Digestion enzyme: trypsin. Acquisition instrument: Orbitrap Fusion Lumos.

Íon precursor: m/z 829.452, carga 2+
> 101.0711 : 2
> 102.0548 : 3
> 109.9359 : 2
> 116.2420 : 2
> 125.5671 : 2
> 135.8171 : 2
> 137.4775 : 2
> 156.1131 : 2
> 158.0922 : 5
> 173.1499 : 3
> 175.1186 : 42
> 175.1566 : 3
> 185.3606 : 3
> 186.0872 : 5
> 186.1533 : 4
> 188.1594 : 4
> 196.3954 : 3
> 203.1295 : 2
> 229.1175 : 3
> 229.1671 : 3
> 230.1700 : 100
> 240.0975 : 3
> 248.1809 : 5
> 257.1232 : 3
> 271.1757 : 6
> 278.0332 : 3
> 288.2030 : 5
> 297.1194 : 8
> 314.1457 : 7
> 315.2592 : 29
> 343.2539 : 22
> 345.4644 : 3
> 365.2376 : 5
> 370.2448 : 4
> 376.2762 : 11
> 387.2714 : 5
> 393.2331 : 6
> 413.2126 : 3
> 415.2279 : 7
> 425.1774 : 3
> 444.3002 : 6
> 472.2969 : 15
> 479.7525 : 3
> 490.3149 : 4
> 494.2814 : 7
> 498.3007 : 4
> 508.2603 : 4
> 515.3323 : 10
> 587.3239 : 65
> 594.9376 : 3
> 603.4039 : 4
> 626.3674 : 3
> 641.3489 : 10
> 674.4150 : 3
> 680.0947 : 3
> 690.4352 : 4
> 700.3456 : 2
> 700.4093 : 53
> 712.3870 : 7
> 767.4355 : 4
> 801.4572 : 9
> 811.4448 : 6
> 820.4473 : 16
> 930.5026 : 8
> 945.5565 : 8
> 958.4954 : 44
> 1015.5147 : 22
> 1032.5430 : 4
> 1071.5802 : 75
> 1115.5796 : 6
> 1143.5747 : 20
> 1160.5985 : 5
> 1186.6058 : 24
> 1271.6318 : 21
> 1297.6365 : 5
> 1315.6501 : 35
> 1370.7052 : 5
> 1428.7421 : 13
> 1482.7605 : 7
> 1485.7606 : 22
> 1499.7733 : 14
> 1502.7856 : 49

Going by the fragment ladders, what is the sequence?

Precursor m/z = 829.452, charge = 2+, neutral mass = 1656.889 Da.

y series, read from the C-terminus, starting from water plus a proton (19.018):
y1 175.1186: +156.1008 = R
y2 288.2030: +113.0844 = L/I
y3 387.2714: +99.0684 = V
y4 515.3323: +128.0609 = Q
y(n) 1071.5802: +556.2479 = residues left unassigned
y(n) 1186.6058: +115.0256 = D
y(n) 1315.6501: +129.0443 = E
From: last y ion; to: whole peptide (MH+); difference: 342.25 = L/I with the terminal +229.16

Take a proton (1.007) as the start and read the b series from the N-terminus:
b1 343.2539: +342.2466 = L/I with the terminal +229.16
b2 472.2969: +129.0430 = E
b3 587.3239: +115.0270 = D
b4 700.4093: +113.0854 = L/I
b6 958.4954: +258.0861 = maybe E + E
b7 1015.5147: +57.0193 = G
b8 1143.5747: +128.0600 = Q
b9 1271.6318: +128.0571 = Q
b10 1370.7052: +99.0734 = V
From the last b ion to the whole peptide (MH+ - H2O): 269.18 = a mass that would fit L/I + R

Together the steps give (tmt)-LEDL[258.0861 Da]GQQVLR, with each open stretch written as its mass. L stands for leucine or isoleucine, which have the same mass.

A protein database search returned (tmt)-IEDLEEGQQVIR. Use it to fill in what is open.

EE accounts for the 258.0861 gap (calc. 258.085).
Its calculated mass is 1656.889 Da, and the precursor gives 1656.889.

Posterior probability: 0.99
Assigned peaks: {"230.1700": "cleaved tag", "1071.5802": "y9", "587.3239": "b3", "700.4093": "b4", "958.4954": "b6", "175.1186": "y1", "1315.6501": "y11", "315.2592": "a1", "1186.6058": "y10", "343.2539": "b1", "1015.5147": "b7", "1271.6318": "b9", "1143.5747": "b8", "820.4473": "p-H2O++", "472.2969": "b2", "515.3323": "y4", "930.5026": "a6", "314.1457": "internal GQQ", "415.2279": "y7++", "271.1757": "y2-NH3", "1115.5796": "a8", "811.4448": "b5-H2O", "444.3002": "a2", "387.2714": "y3", "1297.6365": "y11-H2O", "158.0922": "y1-NH3", "1370.7052": "b10", "186.0872": "internal GQ", "288.2030": "y2", "498.3007": "y4-NH3", "370.2448": "y3-NH3", "257.1232": "internal QQ", "626.3674": "y5-NH3", "413.2126": "internal GQQV", "479.7525": "y8++", "102.0548": "immonium E", "229.1175": "internal DL", "101.0711": "immonium Q"}